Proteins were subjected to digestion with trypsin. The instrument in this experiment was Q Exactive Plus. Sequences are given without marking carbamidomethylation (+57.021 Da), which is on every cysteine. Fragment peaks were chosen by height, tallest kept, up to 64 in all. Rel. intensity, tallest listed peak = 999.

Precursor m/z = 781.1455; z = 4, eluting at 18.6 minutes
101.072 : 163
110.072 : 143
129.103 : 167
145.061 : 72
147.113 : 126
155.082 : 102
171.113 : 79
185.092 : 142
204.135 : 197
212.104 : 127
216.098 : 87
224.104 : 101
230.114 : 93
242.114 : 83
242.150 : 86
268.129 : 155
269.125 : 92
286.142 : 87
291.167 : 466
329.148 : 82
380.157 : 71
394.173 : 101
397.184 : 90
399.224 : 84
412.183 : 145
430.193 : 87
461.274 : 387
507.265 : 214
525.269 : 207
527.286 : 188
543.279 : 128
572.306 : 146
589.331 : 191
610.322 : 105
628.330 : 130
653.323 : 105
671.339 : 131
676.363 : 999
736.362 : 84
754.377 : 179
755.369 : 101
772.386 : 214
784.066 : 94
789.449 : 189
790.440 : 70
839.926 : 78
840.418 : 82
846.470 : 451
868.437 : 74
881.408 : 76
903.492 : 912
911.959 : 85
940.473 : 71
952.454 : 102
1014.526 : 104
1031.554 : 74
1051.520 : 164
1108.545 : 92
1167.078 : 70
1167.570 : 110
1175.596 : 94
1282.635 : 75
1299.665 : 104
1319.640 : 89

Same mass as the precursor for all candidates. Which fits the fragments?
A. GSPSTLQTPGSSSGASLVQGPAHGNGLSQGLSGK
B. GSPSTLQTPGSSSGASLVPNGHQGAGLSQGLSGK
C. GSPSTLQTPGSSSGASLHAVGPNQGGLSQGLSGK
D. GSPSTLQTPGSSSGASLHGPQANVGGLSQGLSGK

Answer: C

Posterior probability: 99%
Assigned peaks:
- 676.363: y_7
- 903.492: y_10
- 291.167: y_3
- 846.470: y_9
- 461.274: y_5
- 772.386: b_8
- 525.269: b_6-H2O
- 204.135: y_2
- 589.331: y_6
- 789.449: y_8
- 527.286: internal PSTLQ
- 754.377: b_8-H2O
- 129.103: y_1-H2O
- 101.072: Q immonium
- 268.129: internal PST-H2O
- 572.306: y_6-NH3
- 412.183: b_5-H2O
- 110.072: H immonium
- 185.092: internal SP
- 671.339: b_7
- 628.330: internal PSTLQT
- 543.279: b_6
- 212.104: internal PN
- 147.113: y_1
- 653.323: b_7-H2O
- 1299.665: y_14
- 1014.526: y_11-NH3
- 155.082: internal PG
- 224.104: b_3-H2O
- 1175.596: y_26++
- 784.066: y_26+++
- 230.114: internal QT
- 269.125: internal GPN
- 397.184: internal GPNQ
- 430.193: b_5
- 286.142: internal PST
- 216.098: internal SQ
- 242.150: internal LQ
- 911.959: b_20++
- 399.224: internal PSTL
- 242.114: b_3
- 329.148: b_4
- 171.113: internal AV
- 1282.635: y_14-NH3
- 1031.554: y_11
- 145.061: b_2
- 940.473: b_21++